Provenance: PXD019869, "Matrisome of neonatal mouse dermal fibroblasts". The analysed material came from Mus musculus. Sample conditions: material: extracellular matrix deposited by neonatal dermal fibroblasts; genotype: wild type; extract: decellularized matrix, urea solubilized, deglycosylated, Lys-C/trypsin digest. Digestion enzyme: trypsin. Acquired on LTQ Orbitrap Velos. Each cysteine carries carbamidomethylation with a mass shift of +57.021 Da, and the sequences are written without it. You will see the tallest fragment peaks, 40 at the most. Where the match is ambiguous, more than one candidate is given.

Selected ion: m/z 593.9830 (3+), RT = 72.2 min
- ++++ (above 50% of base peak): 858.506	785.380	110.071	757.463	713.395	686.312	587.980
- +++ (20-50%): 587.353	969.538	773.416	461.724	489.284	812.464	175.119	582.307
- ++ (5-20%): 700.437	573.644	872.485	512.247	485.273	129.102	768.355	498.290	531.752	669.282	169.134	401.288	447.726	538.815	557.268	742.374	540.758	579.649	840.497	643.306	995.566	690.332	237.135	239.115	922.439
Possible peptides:
1. [+43.0058]-LRDEEVHTGLGELLR (probable)
Modifications: carbamylation on the N-terminus
Molecular formula: C75H126N24O26
Explained intensity: 73%
Bond coverage: 9 of 14
Observed mass: 1778.927 Da
Order taken from the database: L1-E4, G11-E12
Identified fragments: {"110.071": "imm(H)", "129.102": "a_1", "175.119": "y_1", "237.135": "internal-VH", "239.115": "internal-HT", "401.288": "y_3", "461.724": "b_7^2", "489.284": "y_9-18^2", "498.290": "y_9^2", "512.247": "b_8^2", "531.752": "b_9-18^2", "538.815": "y_10-18^2", "540.758": "b_9^2", "557.268": "b_4", "587.353": "y_5", "587.980": "precursor-18^3", "669.282": "b_5-17", "686.312": "b_5", "690.332": "b_12^2", "700.437": "y_6", "757.463": "y_7", "768.355": "b_6-17", "785.380": "b_6", "840.497": "y_8-18", "858.506": "y_8", "922.439": "b_7", "995.566": "y_9"}